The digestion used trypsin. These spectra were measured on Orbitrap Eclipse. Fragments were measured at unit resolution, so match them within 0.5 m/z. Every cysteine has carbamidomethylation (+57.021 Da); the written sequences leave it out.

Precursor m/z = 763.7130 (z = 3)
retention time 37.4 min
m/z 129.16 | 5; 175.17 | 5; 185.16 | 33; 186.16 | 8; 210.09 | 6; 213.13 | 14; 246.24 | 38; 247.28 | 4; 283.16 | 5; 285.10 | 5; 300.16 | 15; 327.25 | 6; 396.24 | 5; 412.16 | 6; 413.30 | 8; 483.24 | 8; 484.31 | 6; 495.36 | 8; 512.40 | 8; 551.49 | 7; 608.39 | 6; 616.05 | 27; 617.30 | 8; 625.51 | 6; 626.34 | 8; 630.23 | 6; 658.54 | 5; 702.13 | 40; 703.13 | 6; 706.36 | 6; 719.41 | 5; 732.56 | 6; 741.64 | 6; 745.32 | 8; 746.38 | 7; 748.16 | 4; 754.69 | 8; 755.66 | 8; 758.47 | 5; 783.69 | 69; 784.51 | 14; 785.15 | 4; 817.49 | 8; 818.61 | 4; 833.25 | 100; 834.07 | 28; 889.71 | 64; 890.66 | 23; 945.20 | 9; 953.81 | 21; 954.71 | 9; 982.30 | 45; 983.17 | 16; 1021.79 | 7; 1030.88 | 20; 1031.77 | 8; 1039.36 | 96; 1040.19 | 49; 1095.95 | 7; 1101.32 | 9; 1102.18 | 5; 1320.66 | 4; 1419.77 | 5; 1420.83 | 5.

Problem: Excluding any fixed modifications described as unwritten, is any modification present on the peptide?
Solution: No reportable modification.

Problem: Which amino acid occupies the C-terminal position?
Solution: Arginine, written R.

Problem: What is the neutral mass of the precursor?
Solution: Neutral mass: 2288.117 Da; formula: (m/z − 1.00728) × 3.

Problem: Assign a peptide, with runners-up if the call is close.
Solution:
- VINGQIVYGDEAGRPGSQSDAR (very high)

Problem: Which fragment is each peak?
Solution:
mz,ion
833.25,y16^2
1039.36,y20^2
783.69,y15^2
889.71,y17^2
982.30,y19^2
702.13,y14^2
246.24,y2
185.16,a2
616.05,y12^2
953.81,y18^2
1030.88,y20-NH3^2 or y10
213.13,b2
1101.32,y11
817.49,y8
495.36,b5-NH3
512.40,b5
551.49,y11^2
608.39,b6-NH3
327.25,b3
625.51,b6
175.17,y1
1102.18,y11 isotope
818.61,y8 isotope

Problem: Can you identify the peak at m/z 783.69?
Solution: The identity of the m/z 783.69 peak is y15^2: the last 15 residues (YGDEAGRPGSQSDAR), charge 2+.

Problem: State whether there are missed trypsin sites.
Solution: It has none.